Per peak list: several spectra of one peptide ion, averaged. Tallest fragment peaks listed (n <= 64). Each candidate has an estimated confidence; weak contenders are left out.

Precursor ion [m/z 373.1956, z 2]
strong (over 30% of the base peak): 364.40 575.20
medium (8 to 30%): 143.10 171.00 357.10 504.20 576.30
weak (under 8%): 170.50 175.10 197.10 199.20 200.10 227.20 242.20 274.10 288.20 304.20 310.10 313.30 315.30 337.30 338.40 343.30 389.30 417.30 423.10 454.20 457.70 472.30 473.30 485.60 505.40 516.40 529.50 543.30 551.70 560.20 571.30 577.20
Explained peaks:
ion	m/z
a(2)	143.10
b(2)	171.00
y(1)	175.10
b(3)	242.20
y(2)	274.10
y(5)++	288.20
b(4)	357.10
precursor-H2O++	364.40
y(3)	389.30
b(5)	472.30
b(5) isotope	473.30
y(4)	504.20
y(4) isotope	505.40
y(5)	575.20
y(5) isotope	576.30
Top hit: GIADDVR - firm
Formula: C30H52N10O12 | Calculated monoisotopic mass: 744.3766 Da | Share of listed intensity explained: 87% | Source protein: Gamma-glutamyl phosphate reductase (proA, P07004)

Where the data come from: Organism of origin: Escherichia coli. Fragmentation used: CID. The fragment scans are low resolution (about ±0.5 m/z).